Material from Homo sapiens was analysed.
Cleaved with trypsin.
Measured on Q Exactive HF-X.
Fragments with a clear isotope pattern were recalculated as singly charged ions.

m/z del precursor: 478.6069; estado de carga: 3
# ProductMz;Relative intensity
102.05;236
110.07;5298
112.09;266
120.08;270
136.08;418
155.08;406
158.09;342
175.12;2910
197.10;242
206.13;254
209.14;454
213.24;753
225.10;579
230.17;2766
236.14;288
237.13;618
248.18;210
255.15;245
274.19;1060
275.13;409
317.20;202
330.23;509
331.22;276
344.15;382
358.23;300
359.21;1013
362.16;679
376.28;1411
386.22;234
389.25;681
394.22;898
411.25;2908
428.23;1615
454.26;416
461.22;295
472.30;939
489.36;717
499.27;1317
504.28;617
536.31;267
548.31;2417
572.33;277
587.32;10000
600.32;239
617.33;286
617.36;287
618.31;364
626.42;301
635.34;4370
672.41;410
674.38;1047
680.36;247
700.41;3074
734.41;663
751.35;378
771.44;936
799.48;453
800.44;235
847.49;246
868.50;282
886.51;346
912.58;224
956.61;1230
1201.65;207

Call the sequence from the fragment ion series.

Precursor record: m/z 478.6069 | charge 3+ | neutral mass 1432.799 Da.

Reading the y ions from the C-terminus, with water plus a proton (19.018) as the start:
y1 175.12: +156.10 = R
y2 274.19: +99.07 = V
y3 411.25: +137.06 = H
y4 548.31: +137.06 = H
y5 635.34: +87.03 = S
y6 734.41: +99.07 = V
y7 847.49: +113.08 = L/I
How far from the last y ion to MH+? 586.32 = a stretch of undetermined residues

The b series is read from the N-terminus and starts from a proton (1.007):
b1 359.21: +358.20 = E with the terminal +229.16
b2 472.30: +113.09 = L/I
b3 587.32: +115.02 = D
b4 700.41: +113.09 = L/I
b5 799.48: +99.07 = V
b6 886.51: +87.03 = S

Record: peptide [+229.1629]-ELDLVSHHVR, matched; mass 1432.799 Da, calculated. Note that the steps do not separate L from I.

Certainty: 0.99
Interpreted peaks: 587.32 (b3); 110.07 (imm. H); 635.34 (y5); 700.41 (b4); 175.12 (y1); 411.25 (y3); 230.17 (intact tag); 548.31 (y4); 274.19 (y2); 359.21 (b1); 472.30 (b2); 394.22 (y3-NH3); 362.16 (internal-SHH); 734.41 (y6); 237.13 (internal-HV); 225.10 (internal-SH); 209.14 (internal-HV-CO); 799.48 (b5); 672.41 (a4); 275.13 (internal-HH); 344.15 (internal-SHH-H2O); 618.31 (y5-NH3); 886.51 (b6); 158.09 (y1-NH3); 461.22 (internal-VSHH); 617.33 (y5-H2O); 868.50 (b6-H2O); 331.22 (a1); 112.09 (imm. R-NH3); 206.13 (y3²⁺); 847.49 (y7); 197.10 (internal-SH-CO); 102.05 (imm. E)